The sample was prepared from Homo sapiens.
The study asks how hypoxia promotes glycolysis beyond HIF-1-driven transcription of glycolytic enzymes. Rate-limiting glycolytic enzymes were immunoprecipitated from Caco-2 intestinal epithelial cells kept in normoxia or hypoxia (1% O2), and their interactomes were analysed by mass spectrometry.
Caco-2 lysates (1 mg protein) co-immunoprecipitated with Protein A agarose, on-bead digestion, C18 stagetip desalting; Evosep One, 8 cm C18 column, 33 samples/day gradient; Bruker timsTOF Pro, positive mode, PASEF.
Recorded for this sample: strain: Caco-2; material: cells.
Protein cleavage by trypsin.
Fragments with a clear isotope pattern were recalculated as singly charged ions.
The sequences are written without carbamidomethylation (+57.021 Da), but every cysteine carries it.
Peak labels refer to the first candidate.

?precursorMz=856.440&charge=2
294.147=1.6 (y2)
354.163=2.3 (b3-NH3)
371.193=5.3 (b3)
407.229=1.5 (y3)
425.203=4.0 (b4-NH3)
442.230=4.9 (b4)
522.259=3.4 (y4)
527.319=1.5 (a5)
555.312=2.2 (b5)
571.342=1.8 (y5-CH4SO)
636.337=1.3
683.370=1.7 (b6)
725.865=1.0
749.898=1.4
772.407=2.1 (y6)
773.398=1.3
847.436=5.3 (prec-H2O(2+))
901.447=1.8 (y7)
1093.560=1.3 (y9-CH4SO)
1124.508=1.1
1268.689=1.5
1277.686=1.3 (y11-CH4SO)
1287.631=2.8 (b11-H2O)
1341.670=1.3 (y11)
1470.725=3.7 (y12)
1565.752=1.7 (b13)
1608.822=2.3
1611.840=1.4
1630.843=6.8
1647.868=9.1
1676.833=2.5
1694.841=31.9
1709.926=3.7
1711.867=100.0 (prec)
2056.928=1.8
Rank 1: QLEALQQEHLDLM(ox)K (firm, 99%)
Molecular formula: C73H122N20O25S
Share of listed intensity explained: 69%
Bond coverage: 11 of 13
Protein: Golgin subfamily A member 3 (GOLGA3, Q08378)
Location: 711-724
Measured neutral mass: 1710.865 Da
Peptide ends: one end was not made by the enzyme